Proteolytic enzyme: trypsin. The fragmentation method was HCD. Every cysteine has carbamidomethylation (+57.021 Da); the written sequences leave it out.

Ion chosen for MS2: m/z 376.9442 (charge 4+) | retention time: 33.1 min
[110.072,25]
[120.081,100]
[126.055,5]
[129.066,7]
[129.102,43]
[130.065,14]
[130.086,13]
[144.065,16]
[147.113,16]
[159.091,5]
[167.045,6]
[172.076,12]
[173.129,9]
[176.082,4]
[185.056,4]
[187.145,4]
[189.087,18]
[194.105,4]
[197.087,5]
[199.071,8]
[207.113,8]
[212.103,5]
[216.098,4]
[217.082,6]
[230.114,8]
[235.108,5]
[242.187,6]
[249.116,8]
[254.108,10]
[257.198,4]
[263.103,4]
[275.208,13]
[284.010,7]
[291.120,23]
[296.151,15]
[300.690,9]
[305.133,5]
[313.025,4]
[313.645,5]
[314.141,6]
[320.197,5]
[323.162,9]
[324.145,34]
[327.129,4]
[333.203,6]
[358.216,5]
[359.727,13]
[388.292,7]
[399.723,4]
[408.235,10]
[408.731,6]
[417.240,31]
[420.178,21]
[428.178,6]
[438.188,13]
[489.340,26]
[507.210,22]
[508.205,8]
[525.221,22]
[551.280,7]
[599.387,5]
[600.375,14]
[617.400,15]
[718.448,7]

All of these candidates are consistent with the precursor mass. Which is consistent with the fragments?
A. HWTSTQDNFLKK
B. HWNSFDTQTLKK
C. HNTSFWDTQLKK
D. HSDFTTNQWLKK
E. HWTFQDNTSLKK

Best fit: B
Count of matched b and y ions: 4 for A, 11 for B, 4 for C, 3 for D and 4 for E.

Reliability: 99%
What each peak is: 110.072 = imm. H | 120.081 = imm. F | 129.102 = y1-H2O | 130.086 = y1-NH3 | 147.113 = y1 | 159.091 = imm. W | 189.087 = DT-CO internal | 199.071 = DT-H2O internal | 207.113 = SF-CO internal | 212.103 = TQ-H2O internal | 217.082 = DT internal | 230.114 = TQ internal | 235.108 = SF internal | 242.187 = LK internal | 254.108 = b4-H2O²⁺ | 257.198 = y2-H2O | 263.103 = FD internal | 275.208 = y2 | 296.151 = a2 | 300.690 = y5-NH3²⁺ | 324.145 = b2 | 359.727 = y6²⁺ | 388.292 = y3 | 408.235 = y7-H2O²⁺ | 408.731 = y7-NH3²⁺ | 417.240 = y7²⁺ | 420.178 = b3-H2O | 438.188 = b3 | 489.340 = y4 | 507.210 = b4-H2O | 525.221 = b4 | 599.387 = y5-H2O | 600.375 = y5-NH3 | 617.400 = y5 | 718.448 = y6